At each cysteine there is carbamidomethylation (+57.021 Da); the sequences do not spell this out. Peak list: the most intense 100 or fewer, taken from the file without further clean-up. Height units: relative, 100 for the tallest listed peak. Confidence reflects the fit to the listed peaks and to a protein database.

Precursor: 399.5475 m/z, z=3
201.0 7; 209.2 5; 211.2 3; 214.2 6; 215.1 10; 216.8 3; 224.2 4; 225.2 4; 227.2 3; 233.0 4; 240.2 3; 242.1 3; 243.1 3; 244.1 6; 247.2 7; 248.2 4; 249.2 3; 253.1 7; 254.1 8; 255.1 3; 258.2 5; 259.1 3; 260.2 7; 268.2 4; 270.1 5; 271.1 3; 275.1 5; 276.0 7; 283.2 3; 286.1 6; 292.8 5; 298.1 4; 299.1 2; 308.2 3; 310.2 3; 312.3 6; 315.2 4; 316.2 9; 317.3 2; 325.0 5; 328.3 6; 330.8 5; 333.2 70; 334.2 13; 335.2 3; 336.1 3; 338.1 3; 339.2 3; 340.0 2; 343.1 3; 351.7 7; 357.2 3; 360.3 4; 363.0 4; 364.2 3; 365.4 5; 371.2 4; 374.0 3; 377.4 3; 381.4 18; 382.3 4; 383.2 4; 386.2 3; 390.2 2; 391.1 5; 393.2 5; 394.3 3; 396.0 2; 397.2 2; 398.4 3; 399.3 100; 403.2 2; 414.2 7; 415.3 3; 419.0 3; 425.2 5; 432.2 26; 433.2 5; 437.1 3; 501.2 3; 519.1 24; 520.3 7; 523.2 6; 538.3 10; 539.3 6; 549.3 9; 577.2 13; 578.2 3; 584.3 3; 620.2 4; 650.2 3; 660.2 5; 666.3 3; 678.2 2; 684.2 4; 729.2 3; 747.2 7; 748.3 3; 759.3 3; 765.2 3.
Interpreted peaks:
  276.0 y2
  333.2 y3
  432.2 y4
  519.1 y5
  260.2 y5^2+
  620.2 y6
  242.1 b2
  357.2 b3
  414.2 b4
  577.2 b5
  678.2 b6
  214.2 a2
  415.3 b4 isotope
  433.2 y4 isotope
  520.3 y5 isotope
  578.2 b5 isotope
Assignment: KIDGYTSVGTR (confidence 0.99)
Modifications: none; Chemical formula: C51H85N15O18; Mass error: +0.8 ppm; Explained intensity: 28%; Cleavages seen: 8 of 10; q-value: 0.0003; Source protein: Putative ABC transporter substrate-binding lipoprotein YhfQ (yhfQ, C0SP94); Residues: 90-100; Measured neutral mass: 1195.621 Da

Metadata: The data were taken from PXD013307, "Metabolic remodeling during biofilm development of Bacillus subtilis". Sample from Bacillus subtilis subsp. subtilis NCIB 3610 = ATCC 6051 = DSM 10. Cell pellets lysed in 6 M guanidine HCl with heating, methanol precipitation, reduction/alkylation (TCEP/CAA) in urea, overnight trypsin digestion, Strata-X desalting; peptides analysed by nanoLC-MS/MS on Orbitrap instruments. The proteins were cleaved with trypsin. The technique used to fragment the peptides was HCD. Fragment tolerance: 0.5 m/z.